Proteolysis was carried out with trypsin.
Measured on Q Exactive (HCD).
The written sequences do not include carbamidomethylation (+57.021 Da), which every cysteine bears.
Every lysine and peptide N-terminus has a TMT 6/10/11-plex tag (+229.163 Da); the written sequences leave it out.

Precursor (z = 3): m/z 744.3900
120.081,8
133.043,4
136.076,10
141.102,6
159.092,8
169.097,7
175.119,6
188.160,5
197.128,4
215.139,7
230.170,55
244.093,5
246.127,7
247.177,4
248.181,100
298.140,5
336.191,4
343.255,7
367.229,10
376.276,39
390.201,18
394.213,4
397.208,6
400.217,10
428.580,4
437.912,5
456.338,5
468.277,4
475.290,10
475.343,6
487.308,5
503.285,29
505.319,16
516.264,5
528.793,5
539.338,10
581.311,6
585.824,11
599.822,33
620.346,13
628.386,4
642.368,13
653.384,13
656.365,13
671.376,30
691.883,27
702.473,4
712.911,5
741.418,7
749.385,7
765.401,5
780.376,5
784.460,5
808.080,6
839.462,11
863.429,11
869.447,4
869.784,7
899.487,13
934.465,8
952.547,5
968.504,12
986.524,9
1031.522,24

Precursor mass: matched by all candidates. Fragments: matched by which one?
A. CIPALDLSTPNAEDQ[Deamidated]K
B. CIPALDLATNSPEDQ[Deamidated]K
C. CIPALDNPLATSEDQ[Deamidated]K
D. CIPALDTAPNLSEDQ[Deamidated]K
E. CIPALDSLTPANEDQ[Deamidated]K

Option E: CIPALDSLTPANEDQ[Deamidated]K. Ion types: b and y; matched: 12 for A, 9 for B, 9 for C, 9 for D and 14 for E.

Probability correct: 99%
Ion assignments: y1 = 376.276 | y2 = 505.319 | y3 = 620.346 | y4 = 749.385 | y5 = 863.429 | y6 = 934.465 | y7 = 1031.522 | y7^2 = 516.264 | b1 = 390.201 | b2 = 503.285 | b4 = 671.376 | b5 = 784.460 | b6 = 899.487 | b7 = 986.524 | y2-18 = 487.308 | b7-18 = 968.504 | a2 = 475.290 | int PALD = 397.208 | imm. C(cam) = 133.043 | tag ion = 230.170